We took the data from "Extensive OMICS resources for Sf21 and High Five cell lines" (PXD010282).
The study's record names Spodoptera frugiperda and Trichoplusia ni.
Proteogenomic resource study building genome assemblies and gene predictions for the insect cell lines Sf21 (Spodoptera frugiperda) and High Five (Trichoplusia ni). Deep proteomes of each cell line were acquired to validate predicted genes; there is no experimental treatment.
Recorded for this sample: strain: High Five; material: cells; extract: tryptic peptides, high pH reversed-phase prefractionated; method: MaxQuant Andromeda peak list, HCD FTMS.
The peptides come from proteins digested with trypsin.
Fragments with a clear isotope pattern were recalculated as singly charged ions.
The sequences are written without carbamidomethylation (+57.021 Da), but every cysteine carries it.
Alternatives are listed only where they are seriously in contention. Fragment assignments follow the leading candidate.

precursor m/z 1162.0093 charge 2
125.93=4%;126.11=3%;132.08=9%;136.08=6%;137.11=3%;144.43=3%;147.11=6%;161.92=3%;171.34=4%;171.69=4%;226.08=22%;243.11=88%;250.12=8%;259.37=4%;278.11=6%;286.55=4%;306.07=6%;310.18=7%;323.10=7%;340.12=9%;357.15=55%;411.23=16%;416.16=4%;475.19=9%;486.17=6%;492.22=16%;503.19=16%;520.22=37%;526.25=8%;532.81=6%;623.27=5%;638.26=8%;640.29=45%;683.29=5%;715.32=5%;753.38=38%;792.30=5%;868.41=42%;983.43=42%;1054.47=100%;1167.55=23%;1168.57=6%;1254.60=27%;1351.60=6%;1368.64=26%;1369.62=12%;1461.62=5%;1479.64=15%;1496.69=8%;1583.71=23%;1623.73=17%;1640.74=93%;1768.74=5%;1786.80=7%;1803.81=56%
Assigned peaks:
y1: 147.11
y2: 310.18
y3: 411.23
y4: 526.25
y5: 640.29
y6: 753.38
y7: 868.41
y8: 983.43
y9: 1054.47
y10: 1167.55
y11: 1254.60
y12: 1368.64
y13: 1496.69
y14: 1583.71
y15: 1640.74
y16: 1803.81
b2: 243.11
b3: 357.15
b4: 520.22
b5: 683.29
y5-NH3: 623.27
y12-NH3: 1351.60
y13-NH3: 1479.64
y15-NH3: 1623.73
y16-NH3: 1786.80
b2-NH3: 226.08
b3-NH3: 340.12
b4-NH3: 503.19
a4: 492.22
internal NY-CO: 250.12
internal NY: 278.11
imm(Y): 136.08
Assignment: NQNYYGSQNSIADDINDTYK - 99%
Calculated mass: 2322.0036 Da
Bonds covered: 18 of 19
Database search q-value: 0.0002
Organism: Trichoplusia ni
Residues the ladder does not order: N1-Q2